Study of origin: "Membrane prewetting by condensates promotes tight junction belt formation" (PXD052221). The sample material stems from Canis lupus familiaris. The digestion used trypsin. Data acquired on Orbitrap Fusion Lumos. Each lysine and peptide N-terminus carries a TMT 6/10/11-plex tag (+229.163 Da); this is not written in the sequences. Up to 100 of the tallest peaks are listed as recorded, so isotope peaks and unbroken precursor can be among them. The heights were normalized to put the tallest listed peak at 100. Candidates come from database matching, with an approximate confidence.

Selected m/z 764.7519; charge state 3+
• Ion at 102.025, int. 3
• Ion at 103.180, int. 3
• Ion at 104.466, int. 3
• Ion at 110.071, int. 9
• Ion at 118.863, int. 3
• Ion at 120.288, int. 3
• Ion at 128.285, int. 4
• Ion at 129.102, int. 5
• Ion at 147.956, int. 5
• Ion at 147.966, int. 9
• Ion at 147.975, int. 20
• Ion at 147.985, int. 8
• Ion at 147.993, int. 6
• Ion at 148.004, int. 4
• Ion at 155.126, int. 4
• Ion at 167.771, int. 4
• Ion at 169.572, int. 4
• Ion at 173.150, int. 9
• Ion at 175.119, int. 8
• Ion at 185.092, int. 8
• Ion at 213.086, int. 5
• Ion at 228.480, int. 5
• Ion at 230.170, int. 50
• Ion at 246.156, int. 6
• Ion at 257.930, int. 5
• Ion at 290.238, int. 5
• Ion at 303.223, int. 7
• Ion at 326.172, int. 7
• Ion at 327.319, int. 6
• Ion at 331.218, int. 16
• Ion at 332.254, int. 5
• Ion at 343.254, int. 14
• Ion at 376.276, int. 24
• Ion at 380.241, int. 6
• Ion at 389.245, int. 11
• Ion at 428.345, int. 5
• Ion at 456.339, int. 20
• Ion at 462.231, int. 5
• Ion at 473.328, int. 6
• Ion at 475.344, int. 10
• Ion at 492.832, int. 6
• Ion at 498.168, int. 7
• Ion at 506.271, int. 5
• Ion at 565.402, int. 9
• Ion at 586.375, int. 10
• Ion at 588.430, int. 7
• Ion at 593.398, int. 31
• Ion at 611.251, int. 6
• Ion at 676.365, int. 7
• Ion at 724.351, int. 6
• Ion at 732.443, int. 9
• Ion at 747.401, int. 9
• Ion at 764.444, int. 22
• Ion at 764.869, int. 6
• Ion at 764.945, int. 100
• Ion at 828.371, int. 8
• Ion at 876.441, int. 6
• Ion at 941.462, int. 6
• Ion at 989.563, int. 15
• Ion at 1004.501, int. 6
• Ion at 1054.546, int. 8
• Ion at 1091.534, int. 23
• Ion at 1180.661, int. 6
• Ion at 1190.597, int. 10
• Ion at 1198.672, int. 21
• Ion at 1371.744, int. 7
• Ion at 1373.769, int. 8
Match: LLHPSPDLVSQEATLSEAR
Confidence: 0.99
Chemical formula: C97[13C]4H167N26[15N]O33
Calculated mass: 2291.2324 Da
Share of listed intensity explained: 37%
Bond coverage: 14 of 18
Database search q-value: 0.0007
Species: Canis lupus
Measured neutral mass: 2291.234 Da
Interpreted peaks: 110.071: imm(H); 175.119: y1; 230.170: whole tag; 246.156: y2; 326.172: int PDL; 343.254: b1; 380.241: b5-H2O++; 389.245: b5++; 428.345: a2; 456.339: b2; 462.231: y4; 565.402: a3; 593.398: b3; 676.365: y6; 747.401: y7; 876.441: y8; 989.563: b7; 1004.501: y9; 1091.534: y10; 1190.597: y11